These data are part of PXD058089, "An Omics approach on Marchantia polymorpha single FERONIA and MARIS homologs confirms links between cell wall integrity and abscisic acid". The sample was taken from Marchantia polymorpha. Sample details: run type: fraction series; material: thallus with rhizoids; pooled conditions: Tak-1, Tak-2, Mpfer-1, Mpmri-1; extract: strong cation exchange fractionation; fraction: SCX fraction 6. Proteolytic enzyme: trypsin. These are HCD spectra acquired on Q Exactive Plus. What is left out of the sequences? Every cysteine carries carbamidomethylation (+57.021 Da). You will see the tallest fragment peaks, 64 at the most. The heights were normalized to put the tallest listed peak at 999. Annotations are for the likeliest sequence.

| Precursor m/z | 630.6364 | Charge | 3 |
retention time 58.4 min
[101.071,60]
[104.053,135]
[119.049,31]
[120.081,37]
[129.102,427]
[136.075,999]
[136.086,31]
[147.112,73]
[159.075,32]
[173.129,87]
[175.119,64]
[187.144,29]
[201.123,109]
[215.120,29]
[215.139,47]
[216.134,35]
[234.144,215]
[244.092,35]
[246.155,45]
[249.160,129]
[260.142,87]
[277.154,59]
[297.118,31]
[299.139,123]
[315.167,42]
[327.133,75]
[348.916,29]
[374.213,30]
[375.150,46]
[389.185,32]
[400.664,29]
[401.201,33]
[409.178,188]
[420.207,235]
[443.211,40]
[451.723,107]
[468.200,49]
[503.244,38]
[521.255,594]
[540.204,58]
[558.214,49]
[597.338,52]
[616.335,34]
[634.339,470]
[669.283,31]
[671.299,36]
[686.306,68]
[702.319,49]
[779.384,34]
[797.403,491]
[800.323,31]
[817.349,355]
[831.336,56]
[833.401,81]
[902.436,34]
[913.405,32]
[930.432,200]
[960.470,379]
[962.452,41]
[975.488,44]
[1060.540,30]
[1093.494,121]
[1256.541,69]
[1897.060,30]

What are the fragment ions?
- y1 +K, 147.112
- y2 +S, 234.144
- y4 +GE, 420.207
- y5 +T, 521.255
- y6 +I, 634.339
- y7 +Y, 797.403
- y8 +Y, 960.470
- b2 +MK, 260.142
- b3 +E, 389.185
- b6 +GQQ, 702.319
- b7 +D, 817.349
- b7^2+, 409.178
- b8 +I, 930.432
- b9 +Y, 1093.494
- y1-H2O, 129.102
- y2-H2O, 216.134
- y5-H2O, 503.244
- y6-H2O, 616.335
- y7-H2O, 779.384
- b7-NH3, 800.323
- b7-NH3^2+, 400.664
- b8-NH3, 913.405
- a8, 902.436
- internal TG, 159.075
- internal IT-CO, 187.144
- internal IT, 215.139
- internal QD, 244.092
- internal IY-CO, 249.160
- internal IY, 277.154
- internal YY-CO, 299.139
- internal KEG, 315.167
- internal YY, 327.133
- internal TGES, 375.150
- internal ITGE, 401.201
- imm. Q, 101.071
- imm. M, 104.053
- imm. Y, 136.075

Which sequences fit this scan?
MKEGQQDIYYITGESK
Match confidence: 0.99

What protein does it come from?
Histidine kinase/HSP90-like ATPase domain-containing protein (AXG93_4689s1050, A0A176WK91), residues 459 to 474.

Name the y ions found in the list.
y1, y2, y4, y5, y6, y7 and y8.

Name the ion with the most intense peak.
mz=136.075; ion=imm. Y; description=the immonium ion of tyrosine